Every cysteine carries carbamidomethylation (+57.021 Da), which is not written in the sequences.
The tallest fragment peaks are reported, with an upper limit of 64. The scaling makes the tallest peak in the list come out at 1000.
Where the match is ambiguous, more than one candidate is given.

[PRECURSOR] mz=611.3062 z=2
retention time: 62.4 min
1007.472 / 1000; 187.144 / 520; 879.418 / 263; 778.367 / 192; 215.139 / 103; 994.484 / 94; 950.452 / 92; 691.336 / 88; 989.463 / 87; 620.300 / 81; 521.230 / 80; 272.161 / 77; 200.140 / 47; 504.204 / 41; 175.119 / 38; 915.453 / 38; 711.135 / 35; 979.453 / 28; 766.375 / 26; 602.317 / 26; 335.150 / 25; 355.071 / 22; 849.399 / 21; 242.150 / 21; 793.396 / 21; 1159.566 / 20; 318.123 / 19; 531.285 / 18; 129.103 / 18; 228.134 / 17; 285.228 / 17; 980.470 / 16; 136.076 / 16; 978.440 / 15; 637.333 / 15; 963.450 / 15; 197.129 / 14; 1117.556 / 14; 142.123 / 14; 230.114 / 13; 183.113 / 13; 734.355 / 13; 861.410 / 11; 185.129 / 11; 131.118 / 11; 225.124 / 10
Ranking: {"TIGATSAVWCR": 0.99}
Theoretical neutral mass: 1220.5972 Da
Precursor mass error: +0.5 ppm
Backbone bonds with an ion: 9 of 10
Observed mass: 1220.598 Da
Specificity: one end was not made by the enzyme
Stretches of unproven order: T1-I2
Annotated peaks:
1007.472 / 1000 (y9); 187.144 / 520 (a2); 879.418 / 263 (y7); 778.367 / 192 (y6); 215.139 / 103 (b2); 994.484 / 94 (?); 950.452 / 92 (y8); 691.336 / 88 (y5); 989.463 / 87 (y9-18); 620.300 / 81 (y4); 521.230 / 80 (y3); 272.161 / 77 (b3); 200.140 / 47 (?); 504.204 / 41 (y3-17); 175.119 / 38 (y1); 915.453 / 38 (?); 711.135 / 35 (?); 979.453 / 28 (?); 766.375 / 26 (?); 602.317 / 26 (b7); 335.150 / 25 (y2); 355.071 / 22 (?); 849.399 / 21 (?); 242.150 / 21 (IGA internal); 793.396 / 21 (?); 1159.566 / 20 (?); 318.123 / 19 (y2-17); 531.285 / 18 (?); 129.103 / 18 (?); 228.134 / 17 (?); 285.228 / 17 (?); 980.470 / 16 (?); 136.076 / 16 (?); 978.440 / 15 (?); 637.333 / 15 (?); 963.450 / 15 (?); 197.129 / 14 (b2-18); 1117.556 / 14 (?); 142.123 / 14 (?); 230.114 / 13 (GAT internal); 183.113 / 13 (?); 734.355 / 13 (?); 861.410 / 11 (y7-18); 185.129 / 11 (?); 131.118 / 11 (?); 225.124 / 10 (?)

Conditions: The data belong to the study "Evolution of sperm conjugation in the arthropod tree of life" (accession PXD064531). The sample: organism: Cuerna striata; material: spermatostyles (pooled from several males); extract: SDS-PAGE gel slice, in-gel tryptic digest; fraction: gel slice 2. Digest: trypsin. The instrument was Orbitrap Fusion Lumos.